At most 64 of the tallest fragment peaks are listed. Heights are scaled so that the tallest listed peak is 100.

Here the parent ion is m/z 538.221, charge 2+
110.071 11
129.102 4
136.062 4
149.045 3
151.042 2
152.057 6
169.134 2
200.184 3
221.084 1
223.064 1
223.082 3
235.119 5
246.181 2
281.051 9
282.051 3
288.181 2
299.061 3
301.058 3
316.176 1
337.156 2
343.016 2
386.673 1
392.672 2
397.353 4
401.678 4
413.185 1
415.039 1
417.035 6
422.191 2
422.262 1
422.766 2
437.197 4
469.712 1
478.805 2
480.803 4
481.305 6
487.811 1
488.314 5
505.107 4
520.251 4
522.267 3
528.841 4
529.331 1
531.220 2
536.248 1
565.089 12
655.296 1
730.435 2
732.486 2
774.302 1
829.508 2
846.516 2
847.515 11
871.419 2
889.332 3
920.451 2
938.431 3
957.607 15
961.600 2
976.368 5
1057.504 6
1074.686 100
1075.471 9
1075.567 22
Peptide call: VSDNEPDHY
How sure: 0.90
Modified residues: none
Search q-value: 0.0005
Taxon: Homo sapiens
Residues the ladder does not order: N4-E5, P6-Y9
Explained peaks: 110.07 = imm. H | 976.37 = y8 | 889.33 = y7 | 531.22 = y4 | 774.30 = y6

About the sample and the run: The sample derives from Homo sapiens. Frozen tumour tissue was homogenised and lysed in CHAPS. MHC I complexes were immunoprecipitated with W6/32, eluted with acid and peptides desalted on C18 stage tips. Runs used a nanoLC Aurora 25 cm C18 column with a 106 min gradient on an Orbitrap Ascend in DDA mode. Sample conditions: material: primary tumor tissue (rectum); clinical group: rectum adenocarcinoma; extract: HLA class I peptides (W6/32 immunoprecipitation). Which protease was used? None; the peptides were measured undigested. Source instrument: Orbitrap Ascend.